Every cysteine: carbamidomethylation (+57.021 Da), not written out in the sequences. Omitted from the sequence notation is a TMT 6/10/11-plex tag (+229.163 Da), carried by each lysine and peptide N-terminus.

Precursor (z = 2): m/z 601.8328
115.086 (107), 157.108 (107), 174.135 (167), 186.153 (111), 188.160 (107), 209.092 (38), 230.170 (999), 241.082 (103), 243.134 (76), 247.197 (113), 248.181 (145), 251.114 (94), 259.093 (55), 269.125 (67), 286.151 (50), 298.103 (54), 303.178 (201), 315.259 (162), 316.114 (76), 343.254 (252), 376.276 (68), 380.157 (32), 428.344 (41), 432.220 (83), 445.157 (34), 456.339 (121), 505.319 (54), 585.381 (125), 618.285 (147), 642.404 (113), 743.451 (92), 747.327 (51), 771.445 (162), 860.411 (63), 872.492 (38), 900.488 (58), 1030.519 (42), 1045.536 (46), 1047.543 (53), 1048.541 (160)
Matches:
1) LLEGEEQR | 0.99
Modified residues: only the fixed ones
Formula: C48[13C]4H88N13[15N]O18
Theoretical neutral mass: 1201.6506 Da
Matched intensity: 65%
Bonds covered: 6 of 7
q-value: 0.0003
Measured neutral mass: 1201.651 Da
Residues the ladder does not order: Q7-R8
Annotated peaks:
m/z 157.11: y1-H2O
m/z 230.17: intact tag
m/z 286.15: y2-NH3
m/z 298.10: internal EGE-H2O
m/z 303.18: y2
m/z 315.26: a1
m/z 316.11: internal EGE
m/z 343.25: b1
m/z 428.34: a2
m/z 432.22: y3
m/z 445.16: internal EGEE
m/z 456.34: b2
m/z 585.38: b3
m/z 618.29: y5
m/z 642.40: b4
m/z 743.45: a5
m/z 747.33: y6
m/z 771.45: b5
m/z 860.41: y7
m/z 872.49: a6
m/z 900.49: b6

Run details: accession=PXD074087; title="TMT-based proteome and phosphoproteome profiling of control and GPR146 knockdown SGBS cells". Organism(s): Homo sapiens. The study asks how the orphan receptor GPR146 shapes protein abundance and phosphorylation signalling in human SGBS preadipocytes. Control and GPR146 knockdown cells (three replicates each) were multiplexed with TMT6plex and analysed as total proteome input and as TiO2-enriched phosphopeptides, each fractionated by high-pH reversed phase. Sample details: strain: SGBS; material: preadipocyte cells; extract: TiO2-enriched phosphopeptides; multiplexed conditions: control and GPR146 knockdown, 3 replicates each. The peptides come from proteins digested with trypsin. MS instrument: Orbitrap Fusion Lumos | fragmentation: HCD.